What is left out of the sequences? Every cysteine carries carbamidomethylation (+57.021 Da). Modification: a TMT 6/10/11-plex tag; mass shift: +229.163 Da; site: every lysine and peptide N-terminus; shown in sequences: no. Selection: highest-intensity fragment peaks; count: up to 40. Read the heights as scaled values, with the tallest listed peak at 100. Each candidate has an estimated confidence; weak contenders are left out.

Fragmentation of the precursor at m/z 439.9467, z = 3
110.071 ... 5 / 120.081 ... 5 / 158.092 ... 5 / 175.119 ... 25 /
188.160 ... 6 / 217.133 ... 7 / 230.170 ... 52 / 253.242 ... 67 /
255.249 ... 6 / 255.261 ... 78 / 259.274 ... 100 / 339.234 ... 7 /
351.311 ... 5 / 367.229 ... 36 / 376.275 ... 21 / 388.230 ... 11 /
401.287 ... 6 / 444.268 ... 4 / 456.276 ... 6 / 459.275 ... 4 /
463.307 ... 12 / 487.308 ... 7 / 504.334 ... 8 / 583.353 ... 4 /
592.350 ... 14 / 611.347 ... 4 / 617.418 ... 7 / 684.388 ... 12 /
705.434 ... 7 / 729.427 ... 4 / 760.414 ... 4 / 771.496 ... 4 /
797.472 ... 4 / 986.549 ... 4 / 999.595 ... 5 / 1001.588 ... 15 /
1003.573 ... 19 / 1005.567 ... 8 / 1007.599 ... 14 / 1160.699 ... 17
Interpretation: SRLDLQK
Conf.: fairly high, 90%
Theoretical neutral mass: 1316.8182 Da
Mass error: +0.1 ppm
Protein match: Structural maintenance of chromosomes protein 3 (MGAL_10B008175, A0A8B6GUQ1)
Position in protein: 674-680
Species: Mytilus galloprovincialis
Neutral mass: 1316.818 Da
Order not shown by the fragments: S1-D4
Peak identities: 230.170 -> tag ion, 376.275 -> y1, 456.276 -> b2-NH3, 487.308 -> y2-NH3, 504.334 -> y2, 617.418 -> y3, 684.388 -> b4-NH3, 797.472 -> b5-NH3

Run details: The analysed material came from Mytilus galloprovincialis. The sample: run type: fraction series; material: gills; mixed conditions: control, solvent control (acetone) and TDCPP 10 µg/L at 7 and 28 days; extract: high pH reversed-phase peptide fraction; fraction: fraction 6. Digestion protease: trypsin. Spectrometer: LTQ Orbitrap Elite.